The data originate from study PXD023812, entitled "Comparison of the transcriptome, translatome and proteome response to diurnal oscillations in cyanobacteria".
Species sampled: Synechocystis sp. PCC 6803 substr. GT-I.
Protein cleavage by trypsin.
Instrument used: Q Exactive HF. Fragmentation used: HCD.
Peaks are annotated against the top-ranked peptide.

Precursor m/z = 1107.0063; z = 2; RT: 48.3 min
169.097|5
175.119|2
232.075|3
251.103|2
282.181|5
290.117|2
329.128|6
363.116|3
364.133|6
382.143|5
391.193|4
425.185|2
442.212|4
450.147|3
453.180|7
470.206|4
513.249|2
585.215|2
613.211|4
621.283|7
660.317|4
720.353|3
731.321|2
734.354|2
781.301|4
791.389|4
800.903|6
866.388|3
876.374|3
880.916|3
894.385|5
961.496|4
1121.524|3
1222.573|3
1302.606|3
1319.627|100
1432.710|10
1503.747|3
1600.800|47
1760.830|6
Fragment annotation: 1319.627 = y12, 1600.800 = y15, 1432.710 = y13, 621.283 = y5, 453.180 = b4, 329.128 = AC(cam)P internal, 364.133 = b3-H2O, 1760.830 = y16, 800.903 = y15²⁺, 894.385 = b8, 282.181 = PAL internal, 382.143 = b3, 169.097 = PA internal, 791.389 = y7, 660.317 = y12²⁺, 613.211 = b5, 442.212 = C(cam)PAL internal, 961.496 = y9, 391.193 = y3, 781.301 = b7, 1503.747 = y14, 866.388 = a8, 1121.524 = y10, 232.075 = AC(cam) internal, 876.374 = b8-H2O, 720.353 = y6, 363.116 = MAC(cam) internal, 450.147 = SMAC(cam) internal, 1222.573 = y11, 1302.606 = y12-NH3, 880.916 = y16²⁺, 290.117 = SMA internal, 425.185 = a4, 251.103 = b2, 175.119 = y1, 585.215 = a5
Shortlist:
* YSMAC(cam)PALPTC(cam)GLAVTESER (0.99)
Share of listed intensity explained: 97%
Backbone bonds with an ion: 15 of 19
Neutral mass: 2211.998 Da